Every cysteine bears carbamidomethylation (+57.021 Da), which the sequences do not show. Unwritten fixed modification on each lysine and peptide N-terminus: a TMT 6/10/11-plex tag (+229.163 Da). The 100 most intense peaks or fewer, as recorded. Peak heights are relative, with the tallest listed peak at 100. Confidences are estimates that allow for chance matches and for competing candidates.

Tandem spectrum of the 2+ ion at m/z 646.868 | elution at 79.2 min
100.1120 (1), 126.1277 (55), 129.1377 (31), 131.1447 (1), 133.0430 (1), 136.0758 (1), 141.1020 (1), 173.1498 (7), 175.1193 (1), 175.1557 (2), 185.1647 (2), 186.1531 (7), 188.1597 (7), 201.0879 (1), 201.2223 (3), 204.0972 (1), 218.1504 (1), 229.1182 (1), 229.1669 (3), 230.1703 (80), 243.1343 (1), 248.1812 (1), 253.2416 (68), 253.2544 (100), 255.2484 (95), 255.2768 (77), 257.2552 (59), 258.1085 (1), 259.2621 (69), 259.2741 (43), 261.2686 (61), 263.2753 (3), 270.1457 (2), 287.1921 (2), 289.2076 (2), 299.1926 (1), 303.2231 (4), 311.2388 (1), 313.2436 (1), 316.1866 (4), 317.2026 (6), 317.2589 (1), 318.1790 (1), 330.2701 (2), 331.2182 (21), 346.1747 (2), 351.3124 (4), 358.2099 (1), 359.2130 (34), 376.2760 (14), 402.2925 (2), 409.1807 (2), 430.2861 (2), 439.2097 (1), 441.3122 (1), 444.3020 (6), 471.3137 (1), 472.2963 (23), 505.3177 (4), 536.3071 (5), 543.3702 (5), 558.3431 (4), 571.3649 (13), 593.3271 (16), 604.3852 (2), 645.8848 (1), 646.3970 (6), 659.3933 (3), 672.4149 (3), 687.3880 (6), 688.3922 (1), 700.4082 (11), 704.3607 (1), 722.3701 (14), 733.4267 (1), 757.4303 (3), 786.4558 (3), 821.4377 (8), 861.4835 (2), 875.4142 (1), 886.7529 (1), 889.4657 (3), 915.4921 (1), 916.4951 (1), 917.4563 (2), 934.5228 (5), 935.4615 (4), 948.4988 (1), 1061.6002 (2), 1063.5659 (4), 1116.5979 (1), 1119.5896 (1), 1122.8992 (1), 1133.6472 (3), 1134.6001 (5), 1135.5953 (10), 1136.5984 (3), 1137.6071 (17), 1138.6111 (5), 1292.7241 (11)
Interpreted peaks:
376.2760: y1 +K
536.3071: y2 +C
593.3271: y3 +G
722.3701: y4 +E
821.4377: y5 +V
934.5228: y6 +L
359.2130: b1 +E
472.2963: b2 +L
571.3649: b3 +V
700.4082: b4 +E
757.4303: b5 +G
917.4563: b6 +C
704.3607: y4-H2O
331.2182: a1
444.3020: a2
543.3702: a3
672.4149: a4
889.4657: a6
1292.7241: precursor
133.0430: immonium C(cam)
230.1703: tag ion
126.1277: tag reporter
129.1377: tag reporter
131.1447: tag reporter
Rank 1: ELVEGCK (confidence 0.99)
Modified residues: only the fixed ones | Elemental formula: C50[13C]8H99N11[15N]2O17S | Bonds covered: 6 of 6 | Precursor neutral mass: 1291.721 Da

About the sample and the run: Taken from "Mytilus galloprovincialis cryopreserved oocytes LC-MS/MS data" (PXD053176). The sample material stems from Mytilus galloprovincialis. Protease: trypsin. The mass spectrometer was LTQ Orbitrap Elite.